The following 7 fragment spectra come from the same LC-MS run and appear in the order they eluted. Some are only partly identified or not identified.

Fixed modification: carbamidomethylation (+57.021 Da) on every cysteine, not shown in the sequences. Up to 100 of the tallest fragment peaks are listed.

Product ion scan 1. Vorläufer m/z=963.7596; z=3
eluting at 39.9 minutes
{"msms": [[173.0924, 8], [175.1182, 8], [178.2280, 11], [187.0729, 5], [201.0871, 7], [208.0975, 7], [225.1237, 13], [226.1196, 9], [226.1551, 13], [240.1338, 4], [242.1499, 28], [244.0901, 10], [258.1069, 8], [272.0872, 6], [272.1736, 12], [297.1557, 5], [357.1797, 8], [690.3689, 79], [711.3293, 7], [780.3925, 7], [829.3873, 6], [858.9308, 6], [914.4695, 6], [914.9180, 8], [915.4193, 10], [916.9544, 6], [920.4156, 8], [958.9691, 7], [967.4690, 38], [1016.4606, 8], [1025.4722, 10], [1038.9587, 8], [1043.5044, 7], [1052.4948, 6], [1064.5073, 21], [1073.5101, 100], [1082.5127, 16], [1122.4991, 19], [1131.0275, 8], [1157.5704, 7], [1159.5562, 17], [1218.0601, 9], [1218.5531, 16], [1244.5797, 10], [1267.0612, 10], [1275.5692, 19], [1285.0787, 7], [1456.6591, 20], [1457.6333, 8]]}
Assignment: LQDSSDPDTGSEEEVSSRLS[Phospho]PPHSPR (0.65) or LQDSSDPDTGSEEEVSS[Phospho]RLSPPHSPR (0.10) or LQDSSDPDTGSEEEVS[Phospho]SRLSPPHSPR (0.10)
The fragments leave the site open.
Source protein: Rho guanine nucleotide exchange factor 2 (Arhgef2, Q60875)
Taxon: Mus musculus
Peak labels for the first candidate: y1 (175.1182), y2 (272.1736), y5++ (297.1557), y6 (690.3689), y14++ (829.3873), y18++ (1016.4606), y20++ (1122.4991), y23++ (1267.0612), b2 (242.1499), b3 (357.1797), y14-H3PO4++ (780.3925), y17-H3PO4++ (916.9544), y18-H3PO4++ (967.4690), y20-H3PO4++ (1073.5101), y21-H3PO4++ (1131.0275), y23-H3PO4++ (1218.0601), y24-H3PO4++ (1275.5692), b2-NH3 (225.1237), y23-H3PO4++ M+1 (1218.5531)

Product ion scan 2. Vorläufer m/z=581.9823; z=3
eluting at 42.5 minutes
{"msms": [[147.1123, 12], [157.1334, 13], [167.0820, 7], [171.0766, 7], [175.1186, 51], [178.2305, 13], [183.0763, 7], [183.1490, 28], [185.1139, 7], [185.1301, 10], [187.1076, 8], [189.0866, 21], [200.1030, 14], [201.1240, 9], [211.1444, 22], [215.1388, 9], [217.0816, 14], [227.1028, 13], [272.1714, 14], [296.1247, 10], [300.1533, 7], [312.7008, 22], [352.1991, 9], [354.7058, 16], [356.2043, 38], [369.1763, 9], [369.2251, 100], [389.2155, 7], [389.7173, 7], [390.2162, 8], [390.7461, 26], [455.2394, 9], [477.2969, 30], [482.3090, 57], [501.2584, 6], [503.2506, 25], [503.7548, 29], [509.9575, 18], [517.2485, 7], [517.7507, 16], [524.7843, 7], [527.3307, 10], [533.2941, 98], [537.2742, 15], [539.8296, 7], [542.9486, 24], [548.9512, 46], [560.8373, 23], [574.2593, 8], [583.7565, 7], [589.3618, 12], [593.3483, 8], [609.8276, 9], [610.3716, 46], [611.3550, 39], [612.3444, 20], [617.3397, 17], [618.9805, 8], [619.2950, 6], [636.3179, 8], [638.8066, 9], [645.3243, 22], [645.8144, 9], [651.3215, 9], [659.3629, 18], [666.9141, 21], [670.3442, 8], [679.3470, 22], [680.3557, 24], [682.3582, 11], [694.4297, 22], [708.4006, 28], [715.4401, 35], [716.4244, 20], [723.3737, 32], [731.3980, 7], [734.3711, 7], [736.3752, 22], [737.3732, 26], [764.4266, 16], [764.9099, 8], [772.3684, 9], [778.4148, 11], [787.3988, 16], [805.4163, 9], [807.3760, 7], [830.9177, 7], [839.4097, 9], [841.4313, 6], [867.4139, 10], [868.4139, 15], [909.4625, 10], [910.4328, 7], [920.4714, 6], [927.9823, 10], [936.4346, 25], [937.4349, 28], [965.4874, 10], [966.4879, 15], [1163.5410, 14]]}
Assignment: SEPLVSGIRT[Phospho]PPVRR (0.90) or SEPLVS[Phospho]GIRTPPVRR (0.10)
The fragments leave the site open.
Molecular formula: C72H127N24O24P
Calculated monoisotopic mass: 1742.9193 Da
Precursor error: +3.3 ppm
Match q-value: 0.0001
Source protein: Phosphatase and actin regulator 3 (Phactr3, Q8BYK5)
Taxon: Mus musculus
Order taken from the database: S1-E2, P3-L4, S6-G7, I8-R9, P11-R14
Peak labels for the first candidate: y1 (175.1186), y5++ (312.7008), y6 (805.4163), y10++ (609.8276), y11++ (659.3629), y13++ (764.4266), y13+++ (509.9575), b2 (217.0816), b7 (670.3442), y6-H2O (787.3988), y10-H3PO4++ (560.8373), y11-H3PO4++ (610.3716), y12-H3PO4++ (666.9141), y13-H3PO4++ (715.4401), b3-H2O (296.1247), a2 (189.0866)

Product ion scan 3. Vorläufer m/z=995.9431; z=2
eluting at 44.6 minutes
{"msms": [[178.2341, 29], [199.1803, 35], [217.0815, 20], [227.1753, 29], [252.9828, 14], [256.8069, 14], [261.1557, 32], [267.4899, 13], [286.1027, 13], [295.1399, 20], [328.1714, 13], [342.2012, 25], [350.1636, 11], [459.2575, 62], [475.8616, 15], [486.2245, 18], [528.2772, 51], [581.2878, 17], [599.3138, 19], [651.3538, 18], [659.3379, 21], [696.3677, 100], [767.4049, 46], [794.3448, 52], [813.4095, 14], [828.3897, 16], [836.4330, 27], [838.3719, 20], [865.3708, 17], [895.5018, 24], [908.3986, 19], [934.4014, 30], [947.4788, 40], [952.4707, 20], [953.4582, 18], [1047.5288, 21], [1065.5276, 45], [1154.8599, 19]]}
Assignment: ILDTSS[Phospho]LTQSAPAS[Phospho]PTNK (0.30) or ILDTSSLT[Phospho]QSAPAS[Phospho]PTNK (0.20) or ILDTS[Phospho]SLTQSAPAS[Phospho]PTNK (0.15) or ILDTSSLTQS[Phospho]APAS[Phospho]PTNK (0.15)
The fragments leave the site open.
Peak labels for the first candidate: y2 (261.1557), y4 (459.2575), y7 (794.3448), y8 (865.3708), b2 (227.1753), b3 (342.2012), y5-H3PO4 (528.2772), y7-H3PO4 (696.3677), y8-H3PO4 (767.4049), y9-H2O (934.4014), a2 (199.1803), DT internal (217.0815)

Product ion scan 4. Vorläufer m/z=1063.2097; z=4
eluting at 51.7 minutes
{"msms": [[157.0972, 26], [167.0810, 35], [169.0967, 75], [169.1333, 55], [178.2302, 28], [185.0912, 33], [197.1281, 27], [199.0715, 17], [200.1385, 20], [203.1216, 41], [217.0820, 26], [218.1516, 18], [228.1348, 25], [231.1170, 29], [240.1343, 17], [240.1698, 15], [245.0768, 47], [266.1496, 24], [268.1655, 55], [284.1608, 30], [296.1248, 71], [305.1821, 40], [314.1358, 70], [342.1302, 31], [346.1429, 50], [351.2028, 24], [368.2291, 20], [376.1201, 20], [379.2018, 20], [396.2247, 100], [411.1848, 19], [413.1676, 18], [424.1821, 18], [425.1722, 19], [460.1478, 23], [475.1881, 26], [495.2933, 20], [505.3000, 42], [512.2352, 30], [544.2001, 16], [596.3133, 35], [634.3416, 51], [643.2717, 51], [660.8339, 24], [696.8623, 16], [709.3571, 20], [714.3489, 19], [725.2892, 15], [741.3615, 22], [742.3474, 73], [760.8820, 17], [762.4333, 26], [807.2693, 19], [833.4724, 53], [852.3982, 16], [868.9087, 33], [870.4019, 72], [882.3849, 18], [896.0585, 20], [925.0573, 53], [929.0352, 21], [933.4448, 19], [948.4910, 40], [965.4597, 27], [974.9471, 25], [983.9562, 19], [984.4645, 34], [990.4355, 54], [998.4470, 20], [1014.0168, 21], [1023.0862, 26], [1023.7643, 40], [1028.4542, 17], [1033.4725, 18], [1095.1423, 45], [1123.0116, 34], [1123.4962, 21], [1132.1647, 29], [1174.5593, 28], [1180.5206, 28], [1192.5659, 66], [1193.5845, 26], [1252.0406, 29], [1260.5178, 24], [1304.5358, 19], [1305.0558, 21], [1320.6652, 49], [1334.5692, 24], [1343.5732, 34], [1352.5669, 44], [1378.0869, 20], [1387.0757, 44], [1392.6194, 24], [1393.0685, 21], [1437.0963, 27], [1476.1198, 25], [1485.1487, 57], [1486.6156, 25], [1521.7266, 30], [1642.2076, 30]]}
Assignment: VMDEPAVQPSEPVS[Phospho]PSCDYDTETDEAKEDDAKESLSAK (0.75) or VMDEPAVQPSEPVSPS[Phospho]CDYDTETDEAKEDDAKESLSAK (0.10)
The fragments leave the site open.
Source protein: Diacylglycerol kinase eta (Dgkh, D3YXJ0)
Taxon: Mus musculus
Peak labels for the first candidate: y2 (218.1516), y3 (305.1821), y5 (505.3000), y6 (634.3416), y7 (762.4333), y8 (833.4724), y9 (948.4910), y11 (1192.5659), y12 (1320.6652), y12++ (660.8339), y14++ (760.8820), y16++ (868.9087), y17++ (933.4448), y18++ (983.9562), y20++ (1123.0116), y21++ (1180.5206), y22++ (1260.5178), y24++ (1352.5669), y27+++ (1023.0862), b2 (231.1170), b3 (346.1429), b4 (475.1881), b6 (643.2717), b7 (742.3474), b8 (870.4019), y2-H2O (200.1385), y11-H2O (1174.5593), y18-H2O++ (974.9471), y22-NH3++ (1252.0406), y24-H2O++ (1343.5732), y25-H3PO4++ (1387.0757), y27-H3PO4++ (1485.1487), b8-H2O (852.3982), a2 (203.1216), a7 (714.3489), PAV internal (268.1655), PSE-H2O internal (296.1248), PSE internal (314.1358), DEP internal (342.1302), MDE internal (376.1201), PAVQ internal (396.2247), PSEP internal (411.1848), DEPA internal (413.1676), PSCD internal (460.1478), y18++ M+1 (984.4645)

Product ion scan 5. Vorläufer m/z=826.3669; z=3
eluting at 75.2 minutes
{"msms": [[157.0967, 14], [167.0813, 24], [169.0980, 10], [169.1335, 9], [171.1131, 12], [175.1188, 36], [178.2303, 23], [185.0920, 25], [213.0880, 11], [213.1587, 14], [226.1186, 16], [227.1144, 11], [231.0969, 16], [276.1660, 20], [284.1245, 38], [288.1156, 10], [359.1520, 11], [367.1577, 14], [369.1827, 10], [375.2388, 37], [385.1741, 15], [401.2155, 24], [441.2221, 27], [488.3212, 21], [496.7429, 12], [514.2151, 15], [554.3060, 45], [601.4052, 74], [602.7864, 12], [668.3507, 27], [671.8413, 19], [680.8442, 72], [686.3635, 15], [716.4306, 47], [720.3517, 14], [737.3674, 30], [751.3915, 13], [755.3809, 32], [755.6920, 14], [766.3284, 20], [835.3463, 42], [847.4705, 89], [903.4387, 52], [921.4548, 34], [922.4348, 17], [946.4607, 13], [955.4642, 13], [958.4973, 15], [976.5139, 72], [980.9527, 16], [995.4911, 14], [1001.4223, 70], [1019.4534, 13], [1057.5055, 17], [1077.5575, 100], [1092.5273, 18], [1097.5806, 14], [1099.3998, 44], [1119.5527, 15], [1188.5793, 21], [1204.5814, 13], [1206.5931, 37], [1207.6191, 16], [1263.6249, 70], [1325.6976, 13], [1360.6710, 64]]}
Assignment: SRQS[Phospho]LNS[Phospho]PSPGETEMDLLVTR (0.55) or SRQS[Phospho]LNSPS[Phospho]PGETEMDLLVTR (0.30) or S[Phospho]RQSLNS[Phospho]PSPGETEMDLLVTR (0.05) or S[Phospho]RQSLNSPS[Phospho]PGETEMDLLVTR (0.05)
The fragments leave the site open.
Peak labels for the first candidate: y1 (175.1188), y2 (276.1660), y3 (375.2388), y4 (488.3212), y5 (601.4052), y6 (716.4306), y7 (847.4705), y8 (976.5139), y9 (1077.5575), y10 (1206.5931), y11 (1263.6249), y12 (1360.6710), y12++ (680.8442), b6 (766.3284), y8-H2O (958.4973), y10-H2O (1188.5793), y12-H2O++ (671.8413), b2-NH3 (227.1144), b4-H3PO4 (441.2221), b5-H3PO4 (554.3060), b6-H3PO4 (668.3507), b7-H3PO4 (835.3463), b9-H2O (1099.3998), PS-CO internal (157.0967), PS-H2O internal (167.0813), PS internal (185.0920), ET-H2O internal (213.0880), LV internal (213.1587), ET internal (231.0969), PGE internal (284.1245), PGET internal (385.1741), PGETE internal (514.2151)

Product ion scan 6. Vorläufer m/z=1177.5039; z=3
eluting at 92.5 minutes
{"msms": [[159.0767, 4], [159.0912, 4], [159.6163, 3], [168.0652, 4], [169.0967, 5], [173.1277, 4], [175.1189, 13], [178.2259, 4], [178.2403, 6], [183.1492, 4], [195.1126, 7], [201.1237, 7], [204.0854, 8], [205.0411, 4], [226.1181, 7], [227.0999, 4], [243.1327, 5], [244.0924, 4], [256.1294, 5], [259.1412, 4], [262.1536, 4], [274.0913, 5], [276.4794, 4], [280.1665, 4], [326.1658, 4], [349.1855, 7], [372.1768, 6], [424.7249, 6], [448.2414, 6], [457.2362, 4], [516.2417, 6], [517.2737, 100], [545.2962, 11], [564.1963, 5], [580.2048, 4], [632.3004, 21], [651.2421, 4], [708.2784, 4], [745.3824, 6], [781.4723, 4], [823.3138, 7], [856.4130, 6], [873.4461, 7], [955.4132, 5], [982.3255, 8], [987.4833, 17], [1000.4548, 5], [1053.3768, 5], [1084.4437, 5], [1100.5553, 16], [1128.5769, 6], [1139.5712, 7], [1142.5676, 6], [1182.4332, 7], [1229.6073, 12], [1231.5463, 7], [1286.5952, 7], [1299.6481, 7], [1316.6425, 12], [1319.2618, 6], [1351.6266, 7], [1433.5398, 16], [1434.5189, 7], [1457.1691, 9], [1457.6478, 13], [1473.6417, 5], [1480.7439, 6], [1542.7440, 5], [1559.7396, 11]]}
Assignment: APSS[Phospho]DLDTDAEGDDFELLDQSELNQLDPASSR (0.85) or APS[Phospho]SDLDTDAEGDDFELLDQSELNQLDPASSR (0.10)
The fragments leave the site open.
Molecular formula: C142H221N38O65P
Calculated monoisotopic mass: 3529.4894 Da
Precursor error: +0.1 ppm
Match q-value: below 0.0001
Source protein: Reticulophagy regulator 3 (Retreg3, Q9CQV4)
Taxon: Mus musculus
Order taken from the database: A1-P2, S4-L6, D7-D9, G12-L18, D19-Q20, P28-A29
Peak labels for the first candidate: y1 (175.1189), y2 (262.1536), y3 (349.1855), y5 (517.2737), y5++ (259.1412), y6 (632.3004), y7 (745.3824), y8 (873.4461), y9 (987.4833), y10 (1100.5553), y11 (1229.6073), y12 (1316.6425), y14 (1559.7396), b2 (169.0967), b3 (256.1294), b6 (651.2421), b9 (982.3255), b10 (1053.3768), b11 (1182.4332), y8-NH3 (856.4130), b10-H3PO4 (955.4132), b11-H3PO4 (1084.4437), AS internal (159.0767), EL internal (243.1327), DQ internal (244.0924), PSS[Phospho]DL internal (580.2048)

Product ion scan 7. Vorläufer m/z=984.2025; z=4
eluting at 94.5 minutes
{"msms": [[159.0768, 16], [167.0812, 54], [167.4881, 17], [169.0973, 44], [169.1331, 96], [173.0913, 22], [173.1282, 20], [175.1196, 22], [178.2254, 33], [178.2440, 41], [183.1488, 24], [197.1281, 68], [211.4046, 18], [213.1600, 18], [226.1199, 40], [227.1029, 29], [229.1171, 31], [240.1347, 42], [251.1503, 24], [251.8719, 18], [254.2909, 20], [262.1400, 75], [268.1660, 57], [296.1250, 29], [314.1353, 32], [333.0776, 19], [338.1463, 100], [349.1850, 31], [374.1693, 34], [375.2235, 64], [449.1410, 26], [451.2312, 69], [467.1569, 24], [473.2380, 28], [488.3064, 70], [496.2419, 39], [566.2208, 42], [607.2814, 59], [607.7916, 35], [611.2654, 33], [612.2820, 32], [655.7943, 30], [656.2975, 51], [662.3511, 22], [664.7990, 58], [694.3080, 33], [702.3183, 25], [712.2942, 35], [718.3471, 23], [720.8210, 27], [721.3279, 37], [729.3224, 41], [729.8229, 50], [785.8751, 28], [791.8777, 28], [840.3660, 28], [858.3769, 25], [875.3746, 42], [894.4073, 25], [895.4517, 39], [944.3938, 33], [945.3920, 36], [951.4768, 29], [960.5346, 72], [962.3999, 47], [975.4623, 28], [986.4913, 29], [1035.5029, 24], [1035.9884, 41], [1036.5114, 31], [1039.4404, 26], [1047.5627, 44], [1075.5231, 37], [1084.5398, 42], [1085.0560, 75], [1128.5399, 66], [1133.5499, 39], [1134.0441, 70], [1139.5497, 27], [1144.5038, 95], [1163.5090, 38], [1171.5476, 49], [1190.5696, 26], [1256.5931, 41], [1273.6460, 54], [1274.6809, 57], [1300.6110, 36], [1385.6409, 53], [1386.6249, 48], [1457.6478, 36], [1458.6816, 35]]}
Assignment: AEHICTYSLS[Phospho]PSELPVASVEKDS[Phospho]PESPFEVIIDK (0.65) or AEHICTYSLS[Phospho]PSELPVAS[Phospho]VEKDSPESPFEVIIDK (0.25)
The fragments leave the site open.
Source protein: Reticulon-3 (Rtn3, Q9ES97)
Taxon: Mus musculus
Peak labels for the first candidate: y2 (262.1400), y3 (375.2235), y4 (488.3064), y8 (960.5346), y9 (1047.5627), y11 (1273.6460), y18++ (1035.5029), y20++ (1133.5499), b3 (338.1463), b4 (451.2312), b4++ (226.1199), b5 (611.2654), b6 (712.2942), b7 (875.3746), b8 (962.3999), y18-H3PO4++ (986.4913), y20-H3PO4++ (1084.5398), b6-H2O (694.3080), b8-H2O (944.3938), b10-H3PO4 (1144.5038), b12-H3PO4++ (664.7990), b13-H3PO4 (1457.6478), b13-H3PO4++ (729.3224), b14-H3PO4++ (785.8751), a2 (173.0913), PVA internal (268.1660), PSE-H2O internal (296.1250), PSE internal (314.1353), PFE internal (374.1693), PFEV internal (473.2380), b13-H3PO4++ M+1 (729.8229), b8-H2O M+1 (945.3920), y20++ M+1 (1134.0441)

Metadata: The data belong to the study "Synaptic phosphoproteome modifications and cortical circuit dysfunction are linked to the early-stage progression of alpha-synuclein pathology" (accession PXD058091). The biological material was derived from Mus musculus. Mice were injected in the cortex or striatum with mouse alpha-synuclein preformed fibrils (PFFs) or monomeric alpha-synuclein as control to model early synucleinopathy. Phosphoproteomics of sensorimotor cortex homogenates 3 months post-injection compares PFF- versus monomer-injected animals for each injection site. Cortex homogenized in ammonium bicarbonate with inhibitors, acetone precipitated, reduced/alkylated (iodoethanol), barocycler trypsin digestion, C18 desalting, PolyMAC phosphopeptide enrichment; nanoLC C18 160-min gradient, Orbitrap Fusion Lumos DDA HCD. Protein digestion was performed with trypsin. Fragmentation was carried out by HCD, with Orbitrap Fusion Lumos as the instrument.